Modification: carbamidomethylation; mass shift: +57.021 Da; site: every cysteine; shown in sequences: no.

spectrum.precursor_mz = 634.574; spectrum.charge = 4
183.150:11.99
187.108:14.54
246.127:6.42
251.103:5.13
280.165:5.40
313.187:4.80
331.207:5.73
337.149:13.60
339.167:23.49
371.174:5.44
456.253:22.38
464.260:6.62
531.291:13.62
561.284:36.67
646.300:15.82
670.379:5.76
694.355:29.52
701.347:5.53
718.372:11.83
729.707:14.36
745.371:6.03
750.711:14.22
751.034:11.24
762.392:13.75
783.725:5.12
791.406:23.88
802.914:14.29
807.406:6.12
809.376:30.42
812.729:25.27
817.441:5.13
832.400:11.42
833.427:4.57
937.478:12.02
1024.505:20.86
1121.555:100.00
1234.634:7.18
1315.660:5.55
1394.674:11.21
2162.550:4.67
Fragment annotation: 331.207 = y(3) +VGR; 531.291 = y(5) +AE; 694.355 = y(6) +Y; 809.376 = y(7) +D; 937.478 = y(8) +K; 1024.505 = y(9) +S; 1121.555 = y(10) +P; 561.284 = y(10)^2; 1234.634 = y(11) +L; 1394.674 = y(12) +C; 802.914 = y(14)^2 +PI; 750.711 = y(19)^3; 783.725 = y(20)^3 +V; 812.729 = y(21)^3 +S; 187.108 = b(2) +VS; 339.167 = y(6)-NH3^2; 745.371 = y(13)-H2O^2; 791.406 = b(14)-NH3^2; 313.187 = internal PSK; 371.174 = internal PIC
Candidate: VSVNERVM(+15.99)PICLPSKDYAEVGR
Certainty: 99%
Modified residues: oxidation on M8
Molecular formula: C108H179N31O35S2
Calculated monoisotopic mass: 2534.2621 Da
Source protein: Haptoglobin (HP, P00738)
Residues: 256-277
Taxon: Homo sapiens
Order not fixed by the main ion series: N4-M8, P9-I10, A18-E19, V20-R22

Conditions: The biological material was derived from Homo sapiens. Urine samples processed on a 96-well MStern blot plate were analysed by proteomics to discover urinary biomarkers of ovarian cyst. Recorded for this sample: material: urine; method: MStern blot, Q Exactive, 75 min gradient, DDA. The peptides result from digestion with trypsin. Peptide fragmentation: HCD.